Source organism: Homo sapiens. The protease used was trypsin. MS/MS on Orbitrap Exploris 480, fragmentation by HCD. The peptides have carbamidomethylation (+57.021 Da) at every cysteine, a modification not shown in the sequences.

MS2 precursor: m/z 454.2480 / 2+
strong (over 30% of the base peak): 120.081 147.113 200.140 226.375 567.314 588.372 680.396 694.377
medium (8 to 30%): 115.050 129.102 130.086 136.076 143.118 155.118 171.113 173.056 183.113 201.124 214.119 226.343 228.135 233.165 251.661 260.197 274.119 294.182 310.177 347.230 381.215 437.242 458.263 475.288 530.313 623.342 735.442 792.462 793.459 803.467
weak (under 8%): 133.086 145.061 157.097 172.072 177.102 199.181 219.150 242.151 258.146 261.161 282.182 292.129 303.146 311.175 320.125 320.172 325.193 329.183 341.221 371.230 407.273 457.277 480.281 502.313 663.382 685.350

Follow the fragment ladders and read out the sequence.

Taking the precursor at m/z 454.2480 with its charge of 2+, we get a neutral mass of 906.481 Da.

y series, read from the C-terminus, starting from water plus a proton (19.018):
y1 147.113: +128.095 = K
y2 294.182: +147.069 = F
y(n) 623.342: +329.160 = a gap, left open
y(n) 694.377: +71.035 = A
Whole peptide (MH+) minus the last y ion: 213.11 = a gap that may be G + R, or N + V (this step gives no order)

b series from the N-terminal end, starting value H+ (1.007):
b(n) 115.050: +114.043 = tentatively N, or G + G
b(n) 214.119: +99.069 = V

Partial sequence: <114.043>VA<329.160>FK.

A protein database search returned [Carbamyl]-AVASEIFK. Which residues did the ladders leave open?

114.043 Da is [Carbamyl]-A, whose residues add up to 114.043.
329.160 Da is SEI, whose residues add up to 329.159.
The peptide's calculated mass is 906.481 Da.

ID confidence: 0.85
Fragment matches:
147.113: y1 +K
294.182: y2 +F
623.342: y5 +SEI
694.377: y6 +A
115.050: b1 +[Carbamyl]-A
214.119: b2 +V
129.102: y1-H2O
130.086: y1-NH3
258.146: VAS internal
120.081: imm. F